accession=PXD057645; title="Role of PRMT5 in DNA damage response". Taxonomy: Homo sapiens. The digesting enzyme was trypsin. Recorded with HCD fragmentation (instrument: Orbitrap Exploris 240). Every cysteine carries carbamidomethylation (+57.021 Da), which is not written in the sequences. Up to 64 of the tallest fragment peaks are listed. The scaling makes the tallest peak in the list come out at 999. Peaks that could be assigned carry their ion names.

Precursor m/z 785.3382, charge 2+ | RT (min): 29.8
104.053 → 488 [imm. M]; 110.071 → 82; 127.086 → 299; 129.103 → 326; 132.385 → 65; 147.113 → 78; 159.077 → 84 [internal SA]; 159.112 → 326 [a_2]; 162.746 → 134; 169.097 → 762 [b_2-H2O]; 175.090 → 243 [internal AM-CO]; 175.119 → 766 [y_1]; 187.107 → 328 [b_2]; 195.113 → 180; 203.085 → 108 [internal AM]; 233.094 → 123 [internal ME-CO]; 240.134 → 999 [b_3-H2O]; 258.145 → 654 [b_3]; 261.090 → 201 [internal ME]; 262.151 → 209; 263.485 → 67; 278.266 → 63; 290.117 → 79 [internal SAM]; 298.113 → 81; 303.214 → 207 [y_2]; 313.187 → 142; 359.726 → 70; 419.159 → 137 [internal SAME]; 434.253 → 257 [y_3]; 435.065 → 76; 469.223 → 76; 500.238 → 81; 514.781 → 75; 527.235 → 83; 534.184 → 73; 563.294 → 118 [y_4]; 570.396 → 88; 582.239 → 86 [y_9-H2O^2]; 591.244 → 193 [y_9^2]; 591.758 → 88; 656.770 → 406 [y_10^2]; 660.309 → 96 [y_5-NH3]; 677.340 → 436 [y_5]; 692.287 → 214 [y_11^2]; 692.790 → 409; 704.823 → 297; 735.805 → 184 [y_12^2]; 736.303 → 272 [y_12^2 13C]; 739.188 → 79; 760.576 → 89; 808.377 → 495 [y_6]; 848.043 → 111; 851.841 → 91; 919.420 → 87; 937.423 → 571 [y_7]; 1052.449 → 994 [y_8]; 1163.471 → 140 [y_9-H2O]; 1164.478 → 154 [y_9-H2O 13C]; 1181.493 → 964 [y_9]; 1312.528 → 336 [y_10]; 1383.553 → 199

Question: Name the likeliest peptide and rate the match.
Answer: VSAMEDEMNEMKR - 99%

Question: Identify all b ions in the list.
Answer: b2 and b3.

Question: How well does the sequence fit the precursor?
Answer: The calculated m/z comes out at 785.3389, for an error of -0.9 ppm.

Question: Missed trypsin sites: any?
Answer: 1 (after K12).